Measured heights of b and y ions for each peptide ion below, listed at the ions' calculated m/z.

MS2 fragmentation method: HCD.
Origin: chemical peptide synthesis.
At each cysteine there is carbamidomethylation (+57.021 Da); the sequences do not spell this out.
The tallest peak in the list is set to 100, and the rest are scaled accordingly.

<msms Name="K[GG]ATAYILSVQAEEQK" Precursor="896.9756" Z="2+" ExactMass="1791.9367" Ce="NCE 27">
<mz>147.11 275.17 314.18 404.21 415.23 486.27 533.26 604.29 649.33 732.35 762.41 831.42 875.50 918.45 962.53 1031.54 1061.60 1144.62 1307.68 1378.72 1479.77 1550.81</mz>
<i>10.0 18.0 64.0 13.0 49.0 36.0 18.0 29.0 49.0 41.0 52.0 25.0 45.0 93.0 14.0 100.0 16.0 84.0 68.0 35.0 60.0 11.0</i>
<ann>"y1" "y2" "b2" "y3" "b3" "b4" "y4" "y5" "b5" "y6" "b6" "y7" "b7" "y8" "b8" "y9" "b9" "y10" "y11" "y12" "y13" "y14"</ann>
</msms>

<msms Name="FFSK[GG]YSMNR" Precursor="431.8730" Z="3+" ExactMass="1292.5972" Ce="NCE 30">
<mz>175.12 210.60 254.12 289.16 295.14 382.18 420.20 456.72 500.24 507.23 573.77 624.31 670.30 912.44 999.47</mz>
<i>17.0 2.0 2.0 19.0 20.0 3.0 38.0 7.0 9.0 95.0 5.0 1.0 100.0 4.0 3.0</i>
<ann>"y1" "y3++" "y4++" "y2" "b2" "b3" "y3" "y6++" "y7++" "y4" "y8++" "b4" "y5" "y6" "y7"</ann>
</msms>

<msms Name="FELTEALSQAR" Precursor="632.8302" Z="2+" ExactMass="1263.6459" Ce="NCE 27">
<mz>175.12 246.16 277.12 374.21 390.20 438.23 461.25 491.25 494.77 574.33 620.29 645.37 691.33 774.41 804.41 875.46 988.54 1117.58</mz>
<i>6.0 11.0 100.0 16.0 25.0 3.0 46.0 9.0 9.0 32.0 5.0 48.0 9.0 48.0 5.0 80.0 77.0 7.0</i>
<ann>"y1" "y2" "b2" "y3" "b3" "y8++" "y4" "b4" "y9++" "y5" "b5" "y6" "b6" "y7" "b7" "y8" "y9" "y10"</ann>
</msms>

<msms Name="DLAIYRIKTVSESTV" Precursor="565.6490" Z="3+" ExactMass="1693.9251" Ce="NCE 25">
<mz>118.09 219.13 229.12 300.16 306.17 413.24 522.24 560.32 576.30 587.35 630.87 641.85 695.39 698.40 732.40 733.91 738.91 789.43 845.49 973.58 1260.73</mz>
<i>92.6 51.5 79.4 76.5 5.9 22.1 1.5 2.9 2.9 2.9 7.4 13.2 19.1 25.0 11.8 100.0 25.0 32.3 20.6 2.9 1.5</i>
<ann>"y1" "y2" "b2" "b3" "y3" "b4" "y5" "y10++" "b5" "b10++" "b11++" "y11++" "b12++" "y12++" "b6" "y13++" "b13++" "b14++" "b7" "b8" "b11"</ann>
</msms>